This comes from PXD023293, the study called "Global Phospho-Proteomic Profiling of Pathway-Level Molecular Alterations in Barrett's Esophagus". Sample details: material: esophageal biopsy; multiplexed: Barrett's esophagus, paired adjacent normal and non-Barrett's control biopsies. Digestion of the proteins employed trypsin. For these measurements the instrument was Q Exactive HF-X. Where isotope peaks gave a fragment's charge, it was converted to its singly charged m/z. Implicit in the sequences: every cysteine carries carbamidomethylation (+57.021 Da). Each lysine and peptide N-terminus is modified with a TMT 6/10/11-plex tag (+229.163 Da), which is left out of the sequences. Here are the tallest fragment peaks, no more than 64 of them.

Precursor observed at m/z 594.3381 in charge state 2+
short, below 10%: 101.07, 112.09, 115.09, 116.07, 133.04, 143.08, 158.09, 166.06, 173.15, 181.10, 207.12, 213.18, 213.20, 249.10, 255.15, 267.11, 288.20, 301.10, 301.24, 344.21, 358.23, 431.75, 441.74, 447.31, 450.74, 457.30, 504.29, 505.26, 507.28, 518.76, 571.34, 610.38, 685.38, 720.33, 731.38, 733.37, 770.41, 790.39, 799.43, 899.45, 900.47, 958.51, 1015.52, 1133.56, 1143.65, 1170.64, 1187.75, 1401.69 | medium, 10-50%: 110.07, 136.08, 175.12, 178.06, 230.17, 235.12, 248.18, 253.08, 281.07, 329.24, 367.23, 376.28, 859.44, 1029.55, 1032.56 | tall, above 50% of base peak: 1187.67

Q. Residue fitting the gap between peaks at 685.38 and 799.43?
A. With a residue mass of 114.04, asparagine (N) matches the gap of 114.05.

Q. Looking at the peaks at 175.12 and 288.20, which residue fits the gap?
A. Gap: 113.08 | Match: leucine or isoleucine (L/I) | Residue mass: 113.08

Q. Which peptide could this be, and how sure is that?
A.
- VQNNNTLR (confidence 99%)

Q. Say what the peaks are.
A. 101.07 is immonium Q, 112.09 is immonium R-NH3, 158.09 is y1-NH3, 175.12 is y1, 230.17 is cleaved tag, 288.20 is y2, 301.24 is a1, 329.24 is b1, 457.30 is b2, 571.34 is b3, 685.38 is b4, 731.38 is y6, 799.43 is b5, 859.44 is y7, 900.47 is b6, 1187.67 is prec

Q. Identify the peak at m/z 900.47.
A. m/z: 900.47 | Ion: b6 | Description: the first 6 residues (VQNNNT), charge 1+

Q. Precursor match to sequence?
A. Expected m/z 594.3383; deviation -0.4 ppm.

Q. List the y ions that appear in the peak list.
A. y1, y2, y6 and y7.